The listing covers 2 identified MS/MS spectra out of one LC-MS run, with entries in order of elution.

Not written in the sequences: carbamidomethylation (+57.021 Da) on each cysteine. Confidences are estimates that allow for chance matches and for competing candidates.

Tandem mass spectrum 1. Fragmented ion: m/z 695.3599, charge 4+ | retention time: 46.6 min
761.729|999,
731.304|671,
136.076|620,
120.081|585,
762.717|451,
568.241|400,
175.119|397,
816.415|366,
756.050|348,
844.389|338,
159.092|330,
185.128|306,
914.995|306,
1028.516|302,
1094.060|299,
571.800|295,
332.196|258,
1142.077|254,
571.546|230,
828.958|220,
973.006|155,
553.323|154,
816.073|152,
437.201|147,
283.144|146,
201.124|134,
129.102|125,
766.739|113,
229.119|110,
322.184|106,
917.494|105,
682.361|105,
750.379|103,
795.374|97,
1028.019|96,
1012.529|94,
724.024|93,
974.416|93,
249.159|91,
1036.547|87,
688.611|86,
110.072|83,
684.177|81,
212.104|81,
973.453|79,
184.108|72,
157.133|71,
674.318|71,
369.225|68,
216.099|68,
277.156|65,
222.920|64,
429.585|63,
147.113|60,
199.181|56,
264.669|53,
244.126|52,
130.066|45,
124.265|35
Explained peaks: 175.119 is y(1), 553.323 is y(4), 682.361 is y(5), 828.958 is y(13)^2, 914.995 is y(15)^2, 1036.547 is y(17)^2, 1142.077 is y(19)^2, 761.729 is y(19)^3, 816.073 is y(20)^3, 185.128 is b(2), 332.196 is b(3), 571.800 is y(9)-17^2, 1028.019 is y(17)-17^2, 816.415 is b(7)-18, 157.133 is a(2), 184.108 is internal PN-28, 201.124 is internal DI-28, 212.104 is internal PN, 229.119 is internal DI, 110.072 is immonium H, 120.081 is immonium F, 136.076 is immonium Y, 1028.516 is y(17)-17^2 iso1
Assignment: LAFYPNQDGDILRDQVLHEHIQR isolated at M+1
Assignment confidence: 90%
Mods: none | Bond coverage: 9 of 22 | Order not shown by the fragments: L1-A2, P5-N6, Q7-D8, G9-D10, I11-H18, H20-Q22

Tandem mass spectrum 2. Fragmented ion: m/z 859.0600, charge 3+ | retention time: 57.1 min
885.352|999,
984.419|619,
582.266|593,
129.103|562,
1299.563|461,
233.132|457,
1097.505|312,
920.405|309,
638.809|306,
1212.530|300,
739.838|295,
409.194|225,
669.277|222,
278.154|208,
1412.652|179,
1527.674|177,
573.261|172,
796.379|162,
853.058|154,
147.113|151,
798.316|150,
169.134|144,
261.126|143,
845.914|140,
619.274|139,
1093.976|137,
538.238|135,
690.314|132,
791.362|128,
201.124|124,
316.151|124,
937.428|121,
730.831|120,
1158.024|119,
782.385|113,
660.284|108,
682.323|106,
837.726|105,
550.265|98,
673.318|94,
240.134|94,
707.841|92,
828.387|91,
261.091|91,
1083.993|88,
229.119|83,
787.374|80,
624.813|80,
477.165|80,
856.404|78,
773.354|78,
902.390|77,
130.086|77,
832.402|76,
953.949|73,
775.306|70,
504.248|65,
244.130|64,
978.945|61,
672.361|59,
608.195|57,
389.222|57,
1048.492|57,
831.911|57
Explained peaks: 147.113 is y(1), 278.154 is y(2), 409.194 is y(3), 538.238 is y(4), 669.277 is y(5), 798.316 is y(6), 885.352 is y(7), 984.419 is y(8), 1097.505 is y(9), 1212.530 is y(10), 1299.563 is y(11), 1412.652 is y(12), 1527.674 is y(13), 828.387 is y(14)^2, 978.945 is y(17)^2, 1093.976 is y(19)^2, 1158.024 is y(20)^2, 261.126 is b(2), 389.222 is b(3), 504.248 is b(4), 619.274 is b(5), 690.314 is b(6), 791.362 is b(7), 920.405 is b(8), 1048.492 is b(9), 582.266 is b(10)^2, 638.809 is b(11)^2, 682.323 is b(12)^2, 739.838 is b(13)^2, 796.379 is b(14)^2, 845.914 is b(15)^2, 953.949 is b(17)^2, 1083.993 is b(19)^2, 129.103 is y(1)-18, 130.086 is y(1)-17, 773.354 is b(7)-18, 856.404 is b(8)-64, 902.390 is b(8)-18, 573.261 is b(10)-18^2, 673.318 is b(12)-18^2, 730.831 is b(13)-18^2, 787.374 is b(14)-18^2, 233.132 is a(2), 837.726 is precursor-64^3, 853.058 is precursor-18^3, 201.124 is internal LS, 229.119 is internal DL, 244.130 is internal KD, 261.091 is internal EM, 316.151 is internal DLS, 477.165 is internal SEME
Assignment: M(ox)LKDDATEKDLSDLVSEMEMMK
Assignment confidence: 99%
Mods: oxidation on M1 | Precursor mass error: +0.3 ppm | Bond coverage: 20 of 21 | Order not shown by the fragments: M1-L2

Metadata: The specimen is from Homo sapiens. Cleavage enzyme: trypsin. Fragmentation: HCD.